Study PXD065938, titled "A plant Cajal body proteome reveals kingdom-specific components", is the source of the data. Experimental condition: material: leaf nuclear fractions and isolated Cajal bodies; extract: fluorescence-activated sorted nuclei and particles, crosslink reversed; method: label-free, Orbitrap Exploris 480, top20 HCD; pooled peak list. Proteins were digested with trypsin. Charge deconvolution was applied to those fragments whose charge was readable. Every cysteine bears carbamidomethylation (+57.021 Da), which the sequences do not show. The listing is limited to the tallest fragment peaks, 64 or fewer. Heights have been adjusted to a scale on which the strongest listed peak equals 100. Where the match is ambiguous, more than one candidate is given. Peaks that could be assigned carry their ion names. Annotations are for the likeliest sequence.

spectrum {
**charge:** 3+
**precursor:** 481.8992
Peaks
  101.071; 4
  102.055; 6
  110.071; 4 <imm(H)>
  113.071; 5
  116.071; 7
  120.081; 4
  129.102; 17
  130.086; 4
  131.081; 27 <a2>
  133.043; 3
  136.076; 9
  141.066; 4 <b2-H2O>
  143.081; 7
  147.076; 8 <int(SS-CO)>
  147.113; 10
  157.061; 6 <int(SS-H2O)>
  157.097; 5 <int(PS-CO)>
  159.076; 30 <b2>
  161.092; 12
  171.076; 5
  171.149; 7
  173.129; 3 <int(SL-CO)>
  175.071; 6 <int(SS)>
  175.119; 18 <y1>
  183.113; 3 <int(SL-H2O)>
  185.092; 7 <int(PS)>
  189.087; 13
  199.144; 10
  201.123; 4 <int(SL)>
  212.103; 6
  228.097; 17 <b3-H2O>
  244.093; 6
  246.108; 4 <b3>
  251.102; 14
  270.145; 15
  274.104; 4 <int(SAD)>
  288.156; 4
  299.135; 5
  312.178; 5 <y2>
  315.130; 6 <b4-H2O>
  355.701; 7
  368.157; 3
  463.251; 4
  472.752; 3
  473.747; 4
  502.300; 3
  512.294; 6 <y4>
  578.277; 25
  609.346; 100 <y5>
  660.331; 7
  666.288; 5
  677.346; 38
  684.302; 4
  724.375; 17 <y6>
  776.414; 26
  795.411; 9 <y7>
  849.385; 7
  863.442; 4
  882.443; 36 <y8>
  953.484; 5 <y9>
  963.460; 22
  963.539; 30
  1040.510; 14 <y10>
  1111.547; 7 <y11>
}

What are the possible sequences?
ASSSASASADPSLHR (confidence 99%)

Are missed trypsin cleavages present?
No missed cleavages.

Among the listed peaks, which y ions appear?
y1, y2, y4, y5, y6, y7, y8, y9, y10 and y11.

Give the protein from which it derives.
HECT-type E3 ubiquitin transferase (LOC104222160, A0A1U7WBQ1, Nicotiana sylvestris), residues 1307 to 1321 (other genes whose proteins hold it: 2).

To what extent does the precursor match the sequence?
The theoretical m/z is 481.8989, which gives an error of +0.5 ppm.